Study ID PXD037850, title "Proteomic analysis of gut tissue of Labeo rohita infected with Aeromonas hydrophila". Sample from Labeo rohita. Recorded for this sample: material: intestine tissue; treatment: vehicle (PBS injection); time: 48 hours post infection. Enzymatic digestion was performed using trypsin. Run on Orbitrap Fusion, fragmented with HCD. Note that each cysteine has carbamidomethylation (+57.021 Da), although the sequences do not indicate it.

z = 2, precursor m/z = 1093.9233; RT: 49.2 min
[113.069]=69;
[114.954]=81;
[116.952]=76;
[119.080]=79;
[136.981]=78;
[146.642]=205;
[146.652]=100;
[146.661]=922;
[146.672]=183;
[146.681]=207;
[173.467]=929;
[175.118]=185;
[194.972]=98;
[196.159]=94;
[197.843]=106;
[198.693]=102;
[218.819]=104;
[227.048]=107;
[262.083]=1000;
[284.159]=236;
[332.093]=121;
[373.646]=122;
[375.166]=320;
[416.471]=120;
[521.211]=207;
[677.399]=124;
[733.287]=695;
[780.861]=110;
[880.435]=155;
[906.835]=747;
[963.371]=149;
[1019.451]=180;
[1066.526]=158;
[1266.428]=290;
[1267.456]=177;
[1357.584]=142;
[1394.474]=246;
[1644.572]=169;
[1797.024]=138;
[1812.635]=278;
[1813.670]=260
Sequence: TCIPASYQCDEEPDCADR, 90%
Modifications: only the fixed ones
Chemical formula: C86H131N25O36S3
Precursor mass error: -1.4 ppm
Share of listed intensity explained: 41%
Bonds covered: 8 of 17
Observed mass: 2185.832 Da
Ions assigned:
  175.118 y1
  262.083 b2
  375.166 b3
  521.211 y4
  733.287 y6
  906.835 y15++
  963.371 y16++
  1266.428 y10
  1394.474 y11
  1644.572 y13